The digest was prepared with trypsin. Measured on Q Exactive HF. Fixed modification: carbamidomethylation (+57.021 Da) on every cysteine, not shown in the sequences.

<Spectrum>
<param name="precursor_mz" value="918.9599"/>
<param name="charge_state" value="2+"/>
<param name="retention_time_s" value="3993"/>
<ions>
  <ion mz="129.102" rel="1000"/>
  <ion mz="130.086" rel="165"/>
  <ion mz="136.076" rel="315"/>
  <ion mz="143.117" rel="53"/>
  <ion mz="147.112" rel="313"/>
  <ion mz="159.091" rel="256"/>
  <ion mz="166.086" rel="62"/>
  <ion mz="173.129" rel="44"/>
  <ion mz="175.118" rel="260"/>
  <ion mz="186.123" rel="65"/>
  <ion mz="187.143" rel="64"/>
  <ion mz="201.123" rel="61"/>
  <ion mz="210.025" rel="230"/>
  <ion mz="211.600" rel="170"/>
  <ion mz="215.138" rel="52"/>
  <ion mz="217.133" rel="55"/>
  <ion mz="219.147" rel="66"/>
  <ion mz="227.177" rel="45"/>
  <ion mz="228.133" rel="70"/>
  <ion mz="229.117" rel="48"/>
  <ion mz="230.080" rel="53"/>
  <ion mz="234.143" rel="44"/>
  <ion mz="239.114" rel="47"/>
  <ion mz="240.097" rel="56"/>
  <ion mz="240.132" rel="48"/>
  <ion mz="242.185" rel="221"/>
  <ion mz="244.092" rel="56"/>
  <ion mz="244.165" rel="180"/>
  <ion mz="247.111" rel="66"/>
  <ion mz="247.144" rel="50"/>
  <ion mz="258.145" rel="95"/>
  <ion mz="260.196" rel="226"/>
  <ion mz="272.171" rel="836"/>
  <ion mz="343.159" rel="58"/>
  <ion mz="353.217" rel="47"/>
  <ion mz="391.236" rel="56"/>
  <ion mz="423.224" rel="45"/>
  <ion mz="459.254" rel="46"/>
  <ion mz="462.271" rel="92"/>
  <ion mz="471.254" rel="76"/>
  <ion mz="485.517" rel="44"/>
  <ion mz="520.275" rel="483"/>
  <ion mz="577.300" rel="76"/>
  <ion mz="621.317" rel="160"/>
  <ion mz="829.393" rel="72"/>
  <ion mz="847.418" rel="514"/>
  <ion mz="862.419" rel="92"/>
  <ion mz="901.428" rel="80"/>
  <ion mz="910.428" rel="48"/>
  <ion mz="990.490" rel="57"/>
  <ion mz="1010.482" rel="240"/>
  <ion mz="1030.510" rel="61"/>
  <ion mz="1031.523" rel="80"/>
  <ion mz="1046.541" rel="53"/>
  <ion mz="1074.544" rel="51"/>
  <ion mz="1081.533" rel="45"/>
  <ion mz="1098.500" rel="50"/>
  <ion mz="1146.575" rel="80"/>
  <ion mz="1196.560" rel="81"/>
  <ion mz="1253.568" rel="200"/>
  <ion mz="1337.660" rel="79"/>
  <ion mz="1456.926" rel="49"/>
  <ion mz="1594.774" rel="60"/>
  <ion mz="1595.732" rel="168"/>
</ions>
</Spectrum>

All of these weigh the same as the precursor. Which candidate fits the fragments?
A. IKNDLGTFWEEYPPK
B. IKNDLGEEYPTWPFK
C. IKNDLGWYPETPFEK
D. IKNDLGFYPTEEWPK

IKNDLGWYPETPFEK (C). Match counts for b and y ions: 8 for A, 8 for B, 13 for C and 8 for D.

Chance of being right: 0.99
Assignments:
- y(1)-H2O, 129.10
- y(1)-NH3, 130.09
- immonium Y, 136.08
- y(1), 147.11
- immonium W, 159.09
- internal DL-CO, 201.12
- internal DL, 229.12
- b(2), 242.19
- y(2)-H2O, 258.15
- internal NDL, 343.16
- y(3), 423.22
- b(4), 471.25
- y(4), 520.28
- y(5), 621.32
- y(7), 847.42
- y(14)²⁺, 862.42
- b(8), 990.49
- y(8), 1010.48
- y(9), 1196.56
- y(10), 1253.57
- y(13), 1595.73